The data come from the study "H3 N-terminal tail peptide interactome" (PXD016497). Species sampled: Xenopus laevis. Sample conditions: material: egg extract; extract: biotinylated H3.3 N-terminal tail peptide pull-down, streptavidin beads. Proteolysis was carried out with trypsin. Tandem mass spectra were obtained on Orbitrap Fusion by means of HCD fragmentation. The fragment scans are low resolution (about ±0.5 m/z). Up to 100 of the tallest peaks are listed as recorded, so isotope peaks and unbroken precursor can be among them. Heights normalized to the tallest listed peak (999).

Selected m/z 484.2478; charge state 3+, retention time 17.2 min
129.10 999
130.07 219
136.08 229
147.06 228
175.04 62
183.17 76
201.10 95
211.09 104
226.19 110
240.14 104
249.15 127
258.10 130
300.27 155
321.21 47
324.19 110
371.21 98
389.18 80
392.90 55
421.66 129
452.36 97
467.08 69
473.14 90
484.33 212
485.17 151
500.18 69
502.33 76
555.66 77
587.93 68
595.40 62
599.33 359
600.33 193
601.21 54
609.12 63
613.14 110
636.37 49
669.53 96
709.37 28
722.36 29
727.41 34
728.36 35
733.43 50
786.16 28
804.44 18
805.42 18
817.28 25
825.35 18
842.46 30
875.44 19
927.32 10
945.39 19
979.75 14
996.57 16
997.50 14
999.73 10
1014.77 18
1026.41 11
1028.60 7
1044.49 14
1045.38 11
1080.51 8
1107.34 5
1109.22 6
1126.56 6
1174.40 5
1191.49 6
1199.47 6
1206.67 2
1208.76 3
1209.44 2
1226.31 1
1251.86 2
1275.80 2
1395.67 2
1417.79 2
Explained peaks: 147.06 is y1 +K, 389.18 is y3 +LE, 502.33 is y4 +L, 599.33 is y5 +P, 300.27 is y5++, 727.41 is y6 +K, 842.46 is y7 +D, 421.66 is y7++, 473.14 is y8++ +C, 1080.51 is y9 +C(diox), 669.53 is y11++ +KE, 371.21 is b3 +LKE, 609.12 is b5 +C(diox)C, 129.10 is y1-H2O, 258.10 is y2-H2O, 709.37 is y6-H2O
Best match: LKEC(diox)CDKPLLEK [0.80]; alternatively LKECC(diox)DKPLLEK [0.10]
Protein: Albumin (ALB, P02769)
Position in protein: 298-309
Protein's organism: Bos taurus